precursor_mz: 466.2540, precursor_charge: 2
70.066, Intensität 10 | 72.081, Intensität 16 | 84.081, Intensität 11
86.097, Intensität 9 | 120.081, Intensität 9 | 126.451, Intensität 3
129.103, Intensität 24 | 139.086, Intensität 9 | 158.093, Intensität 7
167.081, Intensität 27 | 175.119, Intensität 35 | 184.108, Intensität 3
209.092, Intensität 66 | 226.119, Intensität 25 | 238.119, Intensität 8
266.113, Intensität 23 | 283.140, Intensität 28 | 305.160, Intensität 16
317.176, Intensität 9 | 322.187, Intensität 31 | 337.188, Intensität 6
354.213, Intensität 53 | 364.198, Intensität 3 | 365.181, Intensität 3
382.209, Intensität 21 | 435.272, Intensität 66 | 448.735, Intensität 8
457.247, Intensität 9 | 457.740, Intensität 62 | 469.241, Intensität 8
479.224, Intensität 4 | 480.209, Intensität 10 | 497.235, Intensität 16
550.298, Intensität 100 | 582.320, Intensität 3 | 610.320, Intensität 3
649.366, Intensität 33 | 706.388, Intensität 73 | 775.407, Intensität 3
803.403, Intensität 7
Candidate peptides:
1) KN[Ammonia-loss]GVDIFR - 65%
2) another sequence or form - 35%
Measured neutral mass: 930.493 Da
Fragment matches:
70.066, Intensität 10 [unassigned] | 72.081, Intensität 16 [imm V] | 84.081, Intensität 11 [imm K-NH3]
86.097, Intensität 9 [imm L/I] | 120.081, Intensität 9 [imm F] | 126.451, Intensität 3 [unassigned]
129.103, Intensität 24 [unassigned] | 139.086, Intensität 9 [unassigned] | 158.093, Intensität 7 [y1-NH3]
167.081, Intensität 27 [unassigned] | 175.119, Intensität 35 [y1] | 184.108, Intensität 3 [unassigned]
209.092, Intensität 66 [b2-NH3] | 226.119, Intensität 25 [b2] | 238.119, Intensität 8 [unassigned]
266.113, Intensität 23 [b3-NH3] | 283.140, Intensität 28 [b3] | 305.160, Intensität 16 [y2-NH3]
317.176, Intensität 9 [unassigned] | 322.187, Intensität 31 [y2] | 337.188, Intensität 6 [unassigned]
354.213, Intensität 53 [a4] | 364.198, Intensität 3 [b4-H2O] | 365.181, Intensität 3 [b4-NH3]
382.209, Intensität 21 [b4] | 435.272, Intensität 66 [y3] | 448.735, Intensität 8 [unassigned]
457.247, Intensität 9 [prec-H2O(2+)] | 457.740, Intensität 62 [prec-NH3(2+)] | 469.241, Intensität 8 [a5]
479.224, Intensität 4 [b5-H2O] | 480.209, Intensität 10 [b5-NH3] | 497.235, Intensität 16 [b5]
550.298, Intensität 100 [y4] | 582.320, Intensität 3 [a6] | 610.320, Intensität 3 [b6]
649.366, Intensität 33 [y5] | 706.388, Intensität 73 [y6] | 775.407, Intensität 3 [unassigned]
803.403, Intensität 7 [y7]

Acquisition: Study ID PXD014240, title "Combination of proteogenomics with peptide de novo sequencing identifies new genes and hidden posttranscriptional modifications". This sample is of Sordaria macrospora origin. Recorded for this sample: strain: R19027 (wild type); genotype: wild type; genome: PRJNA391581; material: mycelium; time: 7 days; medium: BMM liquid medium; method: trypsin digestion, pH 8. enzyme=trypsin.